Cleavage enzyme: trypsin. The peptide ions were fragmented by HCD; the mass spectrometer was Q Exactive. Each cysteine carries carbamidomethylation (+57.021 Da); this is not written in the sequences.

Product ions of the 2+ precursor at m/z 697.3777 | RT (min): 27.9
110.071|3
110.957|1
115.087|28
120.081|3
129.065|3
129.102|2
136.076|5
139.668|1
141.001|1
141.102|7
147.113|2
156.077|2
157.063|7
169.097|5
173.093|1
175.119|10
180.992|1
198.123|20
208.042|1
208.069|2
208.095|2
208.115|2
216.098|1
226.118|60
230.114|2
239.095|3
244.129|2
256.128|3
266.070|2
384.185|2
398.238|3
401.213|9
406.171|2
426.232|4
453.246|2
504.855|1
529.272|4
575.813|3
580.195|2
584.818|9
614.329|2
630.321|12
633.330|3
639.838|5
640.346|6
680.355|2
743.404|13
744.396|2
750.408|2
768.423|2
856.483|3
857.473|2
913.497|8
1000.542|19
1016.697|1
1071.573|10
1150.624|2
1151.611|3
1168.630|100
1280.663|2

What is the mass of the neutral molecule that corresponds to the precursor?
1392.741 Da; that is (m/z − 1.00728) times 2.

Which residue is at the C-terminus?
Arginine, symbol R.

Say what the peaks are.
175.119  y1
401.213  y3
529.272  y4
630.321  y5
743.404  y6
856.483  y7
1000.542  y9
1071.573  y10
1168.630  y11
584.818  y11^2+
226.118  b2
384.185  y3-17
1150.624  y11-18
1151.611  y11-17
575.813  y11-18^2+
639.838  y12-18^2+
633.330  b7-18
198.123  a2
141.102  internal PA-28
169.097  internal PA
216.098  internal ASG
230.114  internal TQ
256.128  internal PAS
426.232  internal PASGL

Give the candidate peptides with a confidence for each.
{"PQPASGLLTQPER": "99%"}

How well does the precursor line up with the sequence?
The error is +3.4 ppm relative to the theoretical m/z of 697.3753.